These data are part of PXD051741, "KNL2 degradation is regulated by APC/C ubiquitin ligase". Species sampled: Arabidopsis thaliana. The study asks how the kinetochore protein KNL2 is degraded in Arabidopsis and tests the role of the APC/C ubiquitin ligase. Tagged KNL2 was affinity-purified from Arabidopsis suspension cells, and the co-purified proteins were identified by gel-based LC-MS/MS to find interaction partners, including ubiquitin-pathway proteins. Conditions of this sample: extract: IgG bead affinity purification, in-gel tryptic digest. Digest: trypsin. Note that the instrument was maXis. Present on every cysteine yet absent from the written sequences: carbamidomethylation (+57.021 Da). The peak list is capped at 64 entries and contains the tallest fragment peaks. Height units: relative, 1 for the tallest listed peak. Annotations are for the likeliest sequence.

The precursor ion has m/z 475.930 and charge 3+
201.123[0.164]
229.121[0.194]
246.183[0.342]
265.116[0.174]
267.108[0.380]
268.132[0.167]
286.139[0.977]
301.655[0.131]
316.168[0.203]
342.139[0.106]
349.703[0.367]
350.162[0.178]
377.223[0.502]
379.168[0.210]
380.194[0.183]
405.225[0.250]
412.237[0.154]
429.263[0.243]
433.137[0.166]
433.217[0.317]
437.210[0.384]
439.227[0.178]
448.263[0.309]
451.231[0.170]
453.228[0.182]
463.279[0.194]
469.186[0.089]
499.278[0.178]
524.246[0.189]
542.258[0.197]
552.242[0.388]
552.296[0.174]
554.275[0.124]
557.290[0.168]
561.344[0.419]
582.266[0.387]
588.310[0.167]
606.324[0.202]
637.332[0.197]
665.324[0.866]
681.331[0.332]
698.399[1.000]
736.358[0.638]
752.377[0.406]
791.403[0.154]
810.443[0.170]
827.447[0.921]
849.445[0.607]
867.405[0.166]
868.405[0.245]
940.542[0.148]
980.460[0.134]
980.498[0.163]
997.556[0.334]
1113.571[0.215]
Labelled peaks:
| m/z | ion |
|---|---|
| 201.123 | b2 |
| 246.183 | y2 |
| 286.139 | int. LDG |
| 316.168 | int. IAM |
| 349.703 | y6++ |
| 377.223 | y3 |
| 380.194 | int. IEH |
| 405.225 | y7-H2O++ |
| 433.217 | b8++ |
| 448.263 | y4 |
| 451.231 | int. EHIA |
| 453.228 | int. HIAM |
| 499.278 | y9++ |
| 561.344 | y5 |
| 698.399 | y6 |
| 827.447 | y7 |
| 940.542 | y8 |
| 997.556 | y9 |
Best candidate: SILDGIEHIAMVK (prob. 99%)
PTMs: none | Bonds covered: 9 of 12 | Neutral mass: 1424.768 Da | Residues whose order the peaks leave open: S1-I2, L3-D4, V12-K13